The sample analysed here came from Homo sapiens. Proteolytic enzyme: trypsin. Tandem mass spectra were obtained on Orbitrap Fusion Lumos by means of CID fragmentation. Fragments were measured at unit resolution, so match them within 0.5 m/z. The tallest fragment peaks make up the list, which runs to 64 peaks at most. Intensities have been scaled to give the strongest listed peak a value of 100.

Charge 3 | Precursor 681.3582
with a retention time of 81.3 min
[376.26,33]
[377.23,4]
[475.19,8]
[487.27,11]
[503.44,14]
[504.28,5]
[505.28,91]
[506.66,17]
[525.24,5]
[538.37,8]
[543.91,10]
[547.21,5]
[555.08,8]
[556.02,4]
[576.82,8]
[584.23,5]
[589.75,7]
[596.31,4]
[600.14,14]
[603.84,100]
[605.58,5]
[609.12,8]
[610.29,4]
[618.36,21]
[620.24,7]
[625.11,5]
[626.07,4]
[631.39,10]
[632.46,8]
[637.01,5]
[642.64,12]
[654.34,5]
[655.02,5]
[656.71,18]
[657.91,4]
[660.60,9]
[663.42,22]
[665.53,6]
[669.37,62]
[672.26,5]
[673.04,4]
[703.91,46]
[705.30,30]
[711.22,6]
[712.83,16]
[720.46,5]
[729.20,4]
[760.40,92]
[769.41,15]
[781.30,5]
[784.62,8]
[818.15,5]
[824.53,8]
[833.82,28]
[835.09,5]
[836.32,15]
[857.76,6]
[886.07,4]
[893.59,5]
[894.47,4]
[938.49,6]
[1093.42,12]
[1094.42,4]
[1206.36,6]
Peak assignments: b8^2+ = 603.84, b11-H2O^2+ = 760.40, y2 = 505.28, b9^2+ = 669.37, b10-H2O^2+ = 703.91, y1 = 376.26, y4 = 705.30, y3 = 618.36, b10^2+ or y10-H2O^2+ = 712.83, b11^2+ or y11-H2O^2+ = 769.41, y5 = 836.32, b7 = 1093.42, b2 or y2-H2O = 487.27, y9^2+ = 631.39, b7-H2O^2+ = 538.37, b8-H3PO4^2+ = 555.08, y6^2+ = 475.19, b9-H3PO4^2+ = 620.24, b4 = 781.30, b7^2+ = 547.21, b11-H3PO4^2+ = 720.46, y1 iso1 = 377.23, b7 iso1 = 1094.42
Plausible peptides:
  (+229.16)-EQLT(+79.97)PSQIMSLEK(+229.16) (0.98)
Calculated mass: 2041.0572 Da; Error: -2.2 ppm; Bonds covered: 7 of 12; Species: Homo sapiens; Observed mass: 2041.053 Da; Order not shown by the fragments: E1-T4, P5-Q7